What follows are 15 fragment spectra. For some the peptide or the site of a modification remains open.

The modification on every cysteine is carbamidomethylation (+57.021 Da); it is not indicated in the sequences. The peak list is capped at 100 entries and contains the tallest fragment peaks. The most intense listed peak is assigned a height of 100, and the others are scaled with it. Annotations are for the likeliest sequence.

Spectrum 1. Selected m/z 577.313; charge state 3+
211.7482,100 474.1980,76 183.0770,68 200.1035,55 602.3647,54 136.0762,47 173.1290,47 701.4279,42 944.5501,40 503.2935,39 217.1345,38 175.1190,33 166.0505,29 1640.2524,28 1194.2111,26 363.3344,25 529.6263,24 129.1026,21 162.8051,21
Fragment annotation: 175.1190 is y1, 503.2935 is y4, 602.3647 is y5, 701.4279 is y6, 944.5501 is y9, 200.1035 is b2, 183.0770 is b2-NH3, 474.1980 is internal PFND
Assignment: AQPFNDIAATVVNTLR (90%)
Modifications: none | Matched intensity: 50% | Backbone bonds with an ion: 6 of 15

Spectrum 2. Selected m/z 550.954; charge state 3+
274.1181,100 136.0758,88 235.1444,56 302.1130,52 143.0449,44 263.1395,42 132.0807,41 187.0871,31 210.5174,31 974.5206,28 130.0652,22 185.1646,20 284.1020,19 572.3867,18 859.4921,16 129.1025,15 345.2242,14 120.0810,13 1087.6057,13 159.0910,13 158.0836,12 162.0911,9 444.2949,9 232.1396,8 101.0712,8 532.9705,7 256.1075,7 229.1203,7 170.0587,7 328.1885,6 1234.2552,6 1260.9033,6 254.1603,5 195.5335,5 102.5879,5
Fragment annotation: 232.1396 is y2, 345.2242 is y3, 444.2949 is y4, 572.3867 is y5, 859.4921 is y8, 974.5206 is y9, 1087.6057 is y10, 302.1130 is b2, 284.1020 is b2-H2O, 274.1181 is a2, 235.1444 is internal YV-CO, 263.1395 is internal YV, 328.1885 is internal VID, 136.0758 is immonium Y, 159.0910 is immonium W
Assignment: DWYVIDATDKVLGR (99%)
Modifications: none | Matched intensity: 62% | Backbone bonds with an ion: 8 of 13

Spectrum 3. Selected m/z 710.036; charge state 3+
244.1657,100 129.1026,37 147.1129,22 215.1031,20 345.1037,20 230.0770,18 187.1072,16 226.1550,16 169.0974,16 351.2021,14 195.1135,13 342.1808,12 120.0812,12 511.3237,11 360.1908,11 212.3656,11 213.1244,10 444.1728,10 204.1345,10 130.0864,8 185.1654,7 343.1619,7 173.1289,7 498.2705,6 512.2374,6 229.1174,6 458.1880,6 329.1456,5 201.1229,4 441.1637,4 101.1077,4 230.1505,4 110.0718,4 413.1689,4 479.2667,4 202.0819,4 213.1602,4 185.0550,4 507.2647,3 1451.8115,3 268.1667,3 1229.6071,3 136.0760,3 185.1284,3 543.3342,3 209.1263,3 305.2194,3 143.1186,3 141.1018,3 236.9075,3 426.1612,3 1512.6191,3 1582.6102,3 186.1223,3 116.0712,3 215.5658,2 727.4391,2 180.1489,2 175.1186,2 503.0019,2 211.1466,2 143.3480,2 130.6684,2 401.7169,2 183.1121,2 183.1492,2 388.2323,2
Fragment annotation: 147.1129 is y1, 244.1657 is y2, 511.3237 is y5, 215.1031 is b2, 329.1456 is b3, 444.1728 is b4, 129.1026 is y1-H2O, 130.0864 is y1-NH3, 226.1550 is y2-H2O, 426.1612 is b4-H2O, 187.1072 is a2, 268.1667 is internal PAV, 343.1619 is internal NDL, 345.1037 is internal DND, 458.1880 is internal DNDL, 101.1077 is immonium K, 120.0812 is immonium F
Assignment: VDNDLVSDNEGALKFPAVPK (90%)
Modifications: none | Matched intensity: 54% | Backbone bonds with an ion: 6 of 19

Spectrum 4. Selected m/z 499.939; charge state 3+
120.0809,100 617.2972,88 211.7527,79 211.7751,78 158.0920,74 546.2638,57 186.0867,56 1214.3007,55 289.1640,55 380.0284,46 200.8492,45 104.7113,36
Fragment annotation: 289.1640 is y2, 546.2638 is y4, 617.2972 is y5, 186.0867 is b2, 158.0920 is a2
Assignment: NAVEILGALAQENR (90%)
Modifications: none | Matched intensity: 43% | Backbone bonds with an ion: 4 of 13

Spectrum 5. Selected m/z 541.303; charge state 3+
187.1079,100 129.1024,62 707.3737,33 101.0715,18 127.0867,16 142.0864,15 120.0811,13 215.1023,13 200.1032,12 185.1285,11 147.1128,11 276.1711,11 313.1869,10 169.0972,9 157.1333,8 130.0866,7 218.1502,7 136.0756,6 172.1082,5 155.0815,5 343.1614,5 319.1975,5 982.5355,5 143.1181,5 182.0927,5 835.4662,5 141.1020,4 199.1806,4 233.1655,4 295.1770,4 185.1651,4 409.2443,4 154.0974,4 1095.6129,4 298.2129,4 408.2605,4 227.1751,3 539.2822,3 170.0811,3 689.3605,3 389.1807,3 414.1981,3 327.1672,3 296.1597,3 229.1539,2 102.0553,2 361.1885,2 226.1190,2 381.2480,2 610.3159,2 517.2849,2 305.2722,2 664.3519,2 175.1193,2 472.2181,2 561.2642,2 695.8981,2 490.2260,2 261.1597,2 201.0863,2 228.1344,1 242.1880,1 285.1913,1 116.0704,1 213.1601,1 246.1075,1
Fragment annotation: 147.1128 is y1, 218.1502 is y2, 319.1975 is y3, 539.2822 is y5, 610.3159 is y6, 707.3737 is y7, 835.4662 is y8, 982.5355 is y9, 1095.6129 is y10, 215.1023 is b2, 343.1614 is b3, 414.1981 is b4, 129.1024 is y1-H2O, 130.0866 is y1-NH3, 689.3605 is y7-H2O, 187.1079 is a2, 141.1020 is internal PA-CO, 157.1333 is internal AL-CO, 169.0972 is internal PA, 172.1082 is internal QA-CO, 185.1285 is internal AL, 199.1806 is internal LL-CO, 200.1032 is internal QA, 226.1190 is internal PAG, 227.1751 is internal LL, 228.1344 is internal VQ, 233.1655 is internal LF-CO, 261.1597 is internal LF, 276.1711 is internal FK, 298.2129 is internal ALL, 313.1869 is internal QAL, 389.1807 is internal PAGY, 490.2260 is internal PAGYT, 561.2642 is internal PAGYTA, 101.0715 is immonium Q, 120.0811 is immonium F, 136.0756 is immonium Y
Assignment: DVQALLFKPAGYTAK (99%)
Modifications: none | Matched intensity: 80% | Backbone bonds with an ion: 12 of 14

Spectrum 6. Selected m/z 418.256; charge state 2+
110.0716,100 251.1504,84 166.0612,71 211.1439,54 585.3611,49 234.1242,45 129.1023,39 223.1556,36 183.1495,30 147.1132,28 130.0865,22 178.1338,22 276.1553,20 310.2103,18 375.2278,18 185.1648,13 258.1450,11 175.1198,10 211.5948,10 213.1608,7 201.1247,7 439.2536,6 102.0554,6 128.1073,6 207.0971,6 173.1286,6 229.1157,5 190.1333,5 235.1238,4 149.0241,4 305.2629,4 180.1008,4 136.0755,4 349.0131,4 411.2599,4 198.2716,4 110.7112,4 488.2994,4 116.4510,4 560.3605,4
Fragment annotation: 147.1132 is y1, 276.1553 is y2, 375.2278 is y3, 585.3611 is y5, 251.1504 is b2, 560.3605 is b5, 129.1023 is y1-H2O, 130.0865 is y1-NH3, 258.1450 is y2-H2O, 223.1556 is a2, 183.1495 is internal PL-CO, 185.1648 is internal LV-CO, 211.1439 is internal PL, 213.1608 is internal LV, 310.2103 is internal PLV, 439.2536 is internal PLVE, 102.0554 is immonium E, 110.0716 is immonium H
Assignment: LHPLVEK (99%)
Modifications: none | Matched intensity: 70% | Backbone bonds with an ion: 4 of 6

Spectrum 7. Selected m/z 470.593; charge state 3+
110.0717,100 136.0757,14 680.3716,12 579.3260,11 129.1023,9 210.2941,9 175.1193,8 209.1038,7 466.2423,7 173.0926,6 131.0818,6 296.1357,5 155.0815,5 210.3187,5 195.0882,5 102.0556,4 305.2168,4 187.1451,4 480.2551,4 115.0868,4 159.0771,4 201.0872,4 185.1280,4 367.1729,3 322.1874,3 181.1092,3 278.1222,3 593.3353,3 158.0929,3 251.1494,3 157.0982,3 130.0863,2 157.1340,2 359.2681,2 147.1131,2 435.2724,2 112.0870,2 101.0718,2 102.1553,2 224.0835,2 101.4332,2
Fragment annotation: 175.1193 is y1, 466.2423 is y3, 579.3260 is y4, 680.3716 is y5, 159.0771 is b2, 296.1357 is b3, 367.1729 is b4, 480.2551 is b5, 593.3353 is b6, 158.0929 is y1-NH3, 278.1222 is b3-H2O, 131.0818 is a2, 157.1340 is internal AL-CO, 181.1092 is internal HA-CO, 185.1280 is internal AL, 195.0882 is internal GH, 209.1038 is internal HA, 251.1494 is internal LH, 322.1874 is internal HAL, 435.2724 is internal HALL, 101.0718 is immonium Q, 110.0717 is immonium H, 112.0870 is immonium R-NH3, 136.0757 is immonium Y
Assignment: TGHALLHTLYQR (99%)
Modifications: none | Matched intensity: 76% | Backbone bonds with an ion: 9 of 11

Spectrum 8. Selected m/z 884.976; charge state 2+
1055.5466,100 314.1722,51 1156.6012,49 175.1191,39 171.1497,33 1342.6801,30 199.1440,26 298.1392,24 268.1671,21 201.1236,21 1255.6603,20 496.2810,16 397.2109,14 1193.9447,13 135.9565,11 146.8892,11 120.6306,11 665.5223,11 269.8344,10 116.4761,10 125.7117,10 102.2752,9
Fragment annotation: 175.1191 is y1, 1055.5466 is y9, 1156.6012 is y10, 1255.6603 is y11, 1342.6801 is y12, 199.1440 is b2, 314.1722 is b3, 496.2810 is b5-H2O, 171.1497 is a2, 201.1236 is internal LS
Assignment: VVDLSVTPQGQELVER (90%)
Modifications: none | Matched intensity: 71% | Backbone bonds with an ion: 7 of 15

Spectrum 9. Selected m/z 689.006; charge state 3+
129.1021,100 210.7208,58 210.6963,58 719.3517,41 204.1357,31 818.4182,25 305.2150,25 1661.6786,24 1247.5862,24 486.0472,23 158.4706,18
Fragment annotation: 204.1357 is y2, 1247.5862 is y12, 719.3517 is b7, 818.4182 is b8, 129.1021 is y1-H2O
Assignment: RSLASM(+15.99)GVPDGQM(+15.99)EAVSLGK (60%)

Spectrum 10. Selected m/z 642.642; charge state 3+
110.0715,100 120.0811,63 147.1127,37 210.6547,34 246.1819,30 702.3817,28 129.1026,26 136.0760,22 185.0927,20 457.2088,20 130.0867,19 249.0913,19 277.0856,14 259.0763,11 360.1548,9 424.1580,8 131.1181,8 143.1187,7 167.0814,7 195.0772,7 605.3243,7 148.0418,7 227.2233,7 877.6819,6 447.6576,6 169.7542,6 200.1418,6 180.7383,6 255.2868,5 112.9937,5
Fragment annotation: 147.1127 is y1, 246.1819 is y2, 605.3243 is y5, 702.3817 is y6, 277.0856 is b2, 424.1580 is b3, 129.1026 is y1-H2O, 130.0867 is y1-NH3, 259.0763 is b2-H2O, 360.1548 is b3-CH4SO, 249.0913 is a2, 457.2088 is internal PPFD, 110.0715 is immonium H, 120.0811 is immonium F, 136.0760 is immonium Y
Assignment: M(+15.99)EFVSYHLSNPPFDVK (90%)
Modifications: oxidation on M1 | Matched intensity: 75% | Backbone bonds with an ion: 6 of 15

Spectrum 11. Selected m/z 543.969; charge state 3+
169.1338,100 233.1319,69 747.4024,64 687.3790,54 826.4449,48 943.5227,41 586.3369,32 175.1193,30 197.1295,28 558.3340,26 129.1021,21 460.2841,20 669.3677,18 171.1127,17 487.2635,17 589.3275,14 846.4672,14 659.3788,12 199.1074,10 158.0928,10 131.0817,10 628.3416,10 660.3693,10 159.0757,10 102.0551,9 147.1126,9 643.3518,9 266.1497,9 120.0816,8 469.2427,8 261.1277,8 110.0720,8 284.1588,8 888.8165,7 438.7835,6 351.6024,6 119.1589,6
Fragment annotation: 175.1193 is y1, 460.2841 is y4, 589.3275 is y5, 660.3693 is y6, 747.4024 is y7, 846.4672 is y8, 943.5227 is y9, 487.2635 is b5, 586.3369 is b6, 687.3790 is b7, 158.0928 is y1-NH3, 669.3677 is b7-H2O, 558.3340 is a6, 131.0817 is internal SA-CO, 159.0757 is internal SA, 169.1338 is internal PV-CO, 171.1127 is internal TP-CO, 197.1295 is internal PV, 199.1074 is internal TP, 266.1497 is internal PVS-H2O, 284.1588 is internal PVS, 102.0551 is immonium E
Assignment: RVSGSVTPVSAEATLR (99%)
Modifications: none | Matched intensity: 70% | Backbone bonds with an ion: 9 of 15

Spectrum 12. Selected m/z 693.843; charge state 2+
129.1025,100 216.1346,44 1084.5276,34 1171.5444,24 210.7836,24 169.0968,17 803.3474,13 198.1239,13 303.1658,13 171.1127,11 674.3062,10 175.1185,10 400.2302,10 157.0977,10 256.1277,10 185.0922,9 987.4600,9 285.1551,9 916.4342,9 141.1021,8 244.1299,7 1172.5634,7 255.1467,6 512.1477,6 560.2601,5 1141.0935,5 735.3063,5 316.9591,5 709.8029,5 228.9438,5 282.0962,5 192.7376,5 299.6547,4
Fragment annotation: 175.1185 is y1, 400.2302 is y3, 560.2601 is y4, 674.3062 is y5, 803.3474 is y6, 916.4342 is y7, 1171.5444 is y10, 216.1346 is b2, 303.1658 is b3, 987.4600 is b9, 1084.5276 is b10, 198.1239 is b2-H2O, 285.1551 is b3-H2O, 141.1021 is internal PA-CO, 157.0977 is internal SP-CO, 169.0968 is internal PA, 185.0922 is internal SP, 256.1277 is internal SPA
Assignment: SKSPALENCPQR (99%)
Modifications: only the fixed ones | Matched intensity: 57% | Backbone bonds with an ion: 9 of 11

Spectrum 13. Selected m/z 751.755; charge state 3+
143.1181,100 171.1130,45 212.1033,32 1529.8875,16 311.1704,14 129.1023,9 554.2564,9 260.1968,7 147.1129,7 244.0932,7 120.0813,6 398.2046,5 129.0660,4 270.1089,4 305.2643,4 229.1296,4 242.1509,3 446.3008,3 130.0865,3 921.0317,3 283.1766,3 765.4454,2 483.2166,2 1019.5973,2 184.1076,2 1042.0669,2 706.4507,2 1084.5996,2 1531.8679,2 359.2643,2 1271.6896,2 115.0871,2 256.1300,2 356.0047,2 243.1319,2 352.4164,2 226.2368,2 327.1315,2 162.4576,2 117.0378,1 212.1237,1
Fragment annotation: 147.1129 is y1, 260.1968 is y2, 359.2643 is y3, 446.3008 is y4, 706.4507 is y6, 1019.5973 is y9, 1529.8875 is y14, 765.4454 is y14++, 1042.0669 is y20++, 171.1130 is b2, 242.1509 is b3, 129.1023 is y1-H2O, 130.0865 is y1-NH3, 143.1181 is a2, 129.0660 is internal AG, 184.1076 is internal PN-CO, 212.1033 is internal PN, 243.1319 is internal EL, 244.0932 is internal AGD, 270.1089 is internal GDP, 311.1704 is internal PNV, 327.1315 is internal DPN, 398.2046 is internal PGDK, 120.0813 is immonium F
Assignment: AVAGDPNVPGDKLAELFLSVLK (90%)
Modifications: none | Matched intensity: 87% | Backbone bonds with an ion: 9 of 21

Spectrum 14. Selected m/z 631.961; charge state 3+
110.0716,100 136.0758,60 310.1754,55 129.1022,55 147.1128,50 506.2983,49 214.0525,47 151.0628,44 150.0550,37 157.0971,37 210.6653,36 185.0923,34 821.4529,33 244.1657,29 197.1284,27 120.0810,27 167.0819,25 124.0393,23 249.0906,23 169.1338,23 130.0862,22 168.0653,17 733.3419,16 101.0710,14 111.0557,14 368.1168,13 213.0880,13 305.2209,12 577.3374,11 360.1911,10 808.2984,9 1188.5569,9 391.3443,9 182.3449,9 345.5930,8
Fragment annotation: 147.1128 is y1, 310.1754 is y2, 506.2983 is y4, 577.3374 is y5, 821.4529 is y7, 1188.5569 is y10, 249.0906 is b2, 129.1022 is y1-H2O, 130.0862 is y1-NH3, 185.0923 is b2-CH4SO, 169.1338 is internal PV-CO, 197.1284 is internal PV, 213.0880 is internal DP, 360.1911 is internal PVY, 368.1168 is internal HDD, 101.0710 is immonium Q, 110.0716 is immonium H, 120.0810 is immonium F, 136.0758 is immonium Y
Assignment: TM(+15.99)QDTLHDDPFAPVYK (90%)
Modifications: oxidation on M2 | Matched intensity: 63% | Backbone bonds with an ion: 7 of 15

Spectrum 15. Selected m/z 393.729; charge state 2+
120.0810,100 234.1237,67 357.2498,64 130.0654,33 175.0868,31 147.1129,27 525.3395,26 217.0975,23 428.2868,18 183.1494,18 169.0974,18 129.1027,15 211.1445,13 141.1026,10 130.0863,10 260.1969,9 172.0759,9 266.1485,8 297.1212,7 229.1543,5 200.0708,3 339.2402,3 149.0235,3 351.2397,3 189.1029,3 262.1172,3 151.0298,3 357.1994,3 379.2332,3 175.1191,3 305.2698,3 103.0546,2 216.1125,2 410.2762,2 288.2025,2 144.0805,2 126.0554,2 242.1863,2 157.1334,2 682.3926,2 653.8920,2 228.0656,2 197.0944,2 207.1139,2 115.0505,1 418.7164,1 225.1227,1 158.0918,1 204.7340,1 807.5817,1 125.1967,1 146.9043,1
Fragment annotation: 147.1129 is y1, 260.1969 is y2, 357.2498 is y3, 428.2868 is y4, 525.3395 is y5, 262.1172 is b2, 129.1027 is y1-H2O, 130.0863 is y1-NH3, 242.1863 is y2-H2O, 339.2402 is y3-H2O, 410.2762 is y4-H2O, 234.1237 is a2, 141.1026 is internal PA-CO, 169.0974 is internal PA, 183.1494 is internal PL-CO, 211.1445 is internal PL, 266.1485 is internal PAP, 379.2332 is internal PAPL, 120.0810 is immonium F
Assignment: NFPAPLK (99%)
Modifications: none | Matched intensity: 72% | Backbone bonds with an ion: 5 of 6

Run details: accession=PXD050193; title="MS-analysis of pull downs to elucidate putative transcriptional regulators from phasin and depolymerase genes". The analysed material came from Cupriavidus necator H16. Biotinylated promoter DNA on streptavidin magnetic beads pulled down proteins from French-press lysates. Eluates were separated by SDS-PAGE, then in-gel reduced, alkylated and trypsin-digested, and desalted on C18 StageTips. Analysis used a 50 cm C18 nanoLC column on a Q Exactive HF, DDA top10 HCD. Digestion of the proteins employed trypsin. The spectra were recorded on Q Exactive HF. Charge deconvolution was applied to those fragments whose charge was readable.